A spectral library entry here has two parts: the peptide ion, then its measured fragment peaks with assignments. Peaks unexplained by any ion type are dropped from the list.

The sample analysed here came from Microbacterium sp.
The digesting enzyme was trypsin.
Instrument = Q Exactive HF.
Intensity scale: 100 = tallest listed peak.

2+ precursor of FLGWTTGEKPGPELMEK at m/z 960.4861
147.1127 -- 17 (y1),
159.0913 -- 73 (imm W),
233.1640 -- 68 (a2),
244.1080 -- 20 (internal-GW),
258.1431 -- 25 (y2-18),
261.1596 -- 24 (b2),
276.1557 -- 17 (y2),
318.1807 -- 52 (b3),
407.1972 -- 19 (y3),
900.4542 -- 100 (y8),
1028.5504 -- 14 (y9),
1214.5988 -- 14 (y11),
1315.6611 -- 15 (y12),
1416.6974 -- 14 (y13)
Confidence: firm